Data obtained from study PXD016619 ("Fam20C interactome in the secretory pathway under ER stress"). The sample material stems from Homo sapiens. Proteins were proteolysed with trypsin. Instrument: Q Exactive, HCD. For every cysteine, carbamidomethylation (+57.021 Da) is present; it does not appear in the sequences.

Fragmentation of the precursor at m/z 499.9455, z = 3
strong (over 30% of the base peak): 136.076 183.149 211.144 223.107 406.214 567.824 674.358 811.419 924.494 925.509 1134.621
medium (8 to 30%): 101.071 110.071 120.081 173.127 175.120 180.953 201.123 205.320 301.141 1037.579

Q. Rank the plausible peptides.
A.
  ISYPLLHEWALR (confidence 99%)

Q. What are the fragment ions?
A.
| m/z | ion |
|---|---|
| 110.071 | immonium H |
| 136.076 | immonium Y |
| 173.127 | a2 |
| 175.120 | y1 |
| 183.149 | int. PL-CO |
| 201.123 | b2 |
| 211.144 | int. PL |
| 406.214 | y6++ |
| 567.824 | y9++ |
| 674.358 | y5 |
| 811.419 | y6 |
| 924.494 | y7 |
| 1037.579 | y8 |
| 1134.621 | y9 |